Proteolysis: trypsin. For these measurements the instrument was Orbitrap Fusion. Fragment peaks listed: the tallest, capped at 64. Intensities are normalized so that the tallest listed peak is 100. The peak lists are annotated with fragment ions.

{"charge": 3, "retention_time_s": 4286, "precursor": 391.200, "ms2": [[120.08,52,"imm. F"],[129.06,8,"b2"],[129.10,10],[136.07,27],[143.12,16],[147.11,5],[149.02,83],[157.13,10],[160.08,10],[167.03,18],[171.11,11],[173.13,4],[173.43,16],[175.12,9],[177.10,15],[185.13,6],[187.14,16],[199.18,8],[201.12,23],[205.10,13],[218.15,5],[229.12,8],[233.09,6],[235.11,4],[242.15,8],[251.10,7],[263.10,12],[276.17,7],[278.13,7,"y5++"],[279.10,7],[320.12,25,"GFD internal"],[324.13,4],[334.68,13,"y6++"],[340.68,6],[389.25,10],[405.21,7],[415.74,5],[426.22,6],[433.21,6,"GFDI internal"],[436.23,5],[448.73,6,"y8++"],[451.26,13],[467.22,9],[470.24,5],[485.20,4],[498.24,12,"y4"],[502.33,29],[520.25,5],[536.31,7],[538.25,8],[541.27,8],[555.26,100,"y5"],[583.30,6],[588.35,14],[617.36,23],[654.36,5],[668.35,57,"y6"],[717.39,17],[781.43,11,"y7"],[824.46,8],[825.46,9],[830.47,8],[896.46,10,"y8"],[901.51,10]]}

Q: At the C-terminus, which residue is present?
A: The residue is glutamate (E).

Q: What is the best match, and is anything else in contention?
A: AGFDIIGGHRE (very high)

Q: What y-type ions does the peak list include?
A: y4, y5, y6, y7 and y8.